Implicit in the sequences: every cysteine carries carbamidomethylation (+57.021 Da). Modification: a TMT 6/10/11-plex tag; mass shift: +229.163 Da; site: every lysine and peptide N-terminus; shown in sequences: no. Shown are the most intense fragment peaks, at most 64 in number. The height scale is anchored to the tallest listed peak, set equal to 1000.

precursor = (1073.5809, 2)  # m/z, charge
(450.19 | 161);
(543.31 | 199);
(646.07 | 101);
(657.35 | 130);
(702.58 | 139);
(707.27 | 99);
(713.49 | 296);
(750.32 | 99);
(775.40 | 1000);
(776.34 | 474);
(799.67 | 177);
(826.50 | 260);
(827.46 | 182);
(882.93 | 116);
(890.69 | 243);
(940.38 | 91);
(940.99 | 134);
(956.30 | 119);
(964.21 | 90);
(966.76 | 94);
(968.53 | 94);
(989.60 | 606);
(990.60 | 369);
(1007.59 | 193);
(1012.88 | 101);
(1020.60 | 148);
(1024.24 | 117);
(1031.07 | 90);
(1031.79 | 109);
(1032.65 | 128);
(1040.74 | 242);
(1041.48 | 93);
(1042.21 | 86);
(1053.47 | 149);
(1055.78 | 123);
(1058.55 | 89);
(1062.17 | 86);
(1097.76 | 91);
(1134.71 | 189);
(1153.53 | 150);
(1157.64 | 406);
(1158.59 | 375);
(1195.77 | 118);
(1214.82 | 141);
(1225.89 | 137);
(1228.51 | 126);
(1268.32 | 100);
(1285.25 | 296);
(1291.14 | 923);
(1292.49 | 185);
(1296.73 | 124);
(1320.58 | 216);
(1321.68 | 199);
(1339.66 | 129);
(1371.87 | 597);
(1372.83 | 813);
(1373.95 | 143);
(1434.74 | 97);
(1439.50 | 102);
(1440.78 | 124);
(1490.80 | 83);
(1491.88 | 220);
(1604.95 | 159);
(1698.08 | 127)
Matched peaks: y7 775.40 | b7 989.60 | b11 1371.87 | y7+i 776.34 | y11 or b9 1157.64 | b7+i 990.60 | b5 713.49 | b6 826.50 | y12 1320.58 | y12+i 1321.68 | b3 543.31 | y4 450.19 | a8 1058.55 | y14 1490.80
Leading candidate: IAELGIYPAVDPLDSTSR
Probability: 99%
Runners-up: none found
Formula: C93[13C]4H157N22[15N]O31 | Calculated mass: 2145.1520 Da | Error: -2.2 ppm | Intensity explained: 37% | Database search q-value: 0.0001

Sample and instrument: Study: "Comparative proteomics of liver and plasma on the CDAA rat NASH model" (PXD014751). Organism(s): Rattus norvegicus. Conditions of this sample: strain: Han Wistar (RjHan:WI); time: 12 weeks on diet; diet: CDAA and CSAA animals mixed in one TMT plex. The enzyme used for digestion was trypsin. The peptide ions were fragmented by CID; the mass spectrometer was Orbitrap Fusion Lumos. MS2 resolution: low (0.5 m/z tolerance).